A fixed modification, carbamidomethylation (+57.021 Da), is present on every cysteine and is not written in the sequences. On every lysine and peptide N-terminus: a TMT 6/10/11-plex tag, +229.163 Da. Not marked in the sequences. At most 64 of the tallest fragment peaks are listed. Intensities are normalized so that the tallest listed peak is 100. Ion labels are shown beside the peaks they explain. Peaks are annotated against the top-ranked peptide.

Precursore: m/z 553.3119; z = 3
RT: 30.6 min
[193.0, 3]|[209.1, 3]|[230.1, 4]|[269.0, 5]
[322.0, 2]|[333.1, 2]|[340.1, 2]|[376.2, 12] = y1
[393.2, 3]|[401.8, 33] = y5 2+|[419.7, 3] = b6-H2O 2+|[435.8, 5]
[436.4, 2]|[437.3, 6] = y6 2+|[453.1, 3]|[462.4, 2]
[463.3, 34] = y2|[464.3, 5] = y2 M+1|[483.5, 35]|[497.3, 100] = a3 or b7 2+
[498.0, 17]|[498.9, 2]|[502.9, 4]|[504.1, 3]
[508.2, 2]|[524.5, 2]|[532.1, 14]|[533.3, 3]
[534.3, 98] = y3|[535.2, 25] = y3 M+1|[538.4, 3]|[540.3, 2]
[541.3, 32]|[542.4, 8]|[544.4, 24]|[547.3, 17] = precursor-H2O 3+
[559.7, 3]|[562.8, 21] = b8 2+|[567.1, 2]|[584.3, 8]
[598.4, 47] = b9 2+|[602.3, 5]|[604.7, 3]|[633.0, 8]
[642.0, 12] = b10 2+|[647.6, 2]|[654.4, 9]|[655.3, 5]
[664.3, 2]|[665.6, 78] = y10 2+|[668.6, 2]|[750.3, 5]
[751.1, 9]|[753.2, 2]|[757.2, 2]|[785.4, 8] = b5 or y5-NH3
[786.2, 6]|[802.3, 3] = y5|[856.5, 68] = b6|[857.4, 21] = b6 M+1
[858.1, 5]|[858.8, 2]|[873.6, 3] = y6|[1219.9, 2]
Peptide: VVD(-18.01)LM(+15.99)AHMASK
Posterior probability: 85%
Next best: nothing close
PTMs: dehydration on D3 and oxidation on M5; Calculated monoisotopic mass: 1656.9097 Da; Explained intensity: 69%; Backbone bonds with an ion: 6 of 10; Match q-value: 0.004; Organism: Homo sapiens; Precursor neutral mass: 1656.914 Da

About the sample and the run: Sampled organism(s): Homo sapiens. Experimental condition: material: cell line lysate. Digestion: trypsin. Acquisition: CID on Orbitrap Fusion. MS2 resolution: low (0.5 m/z tolerance).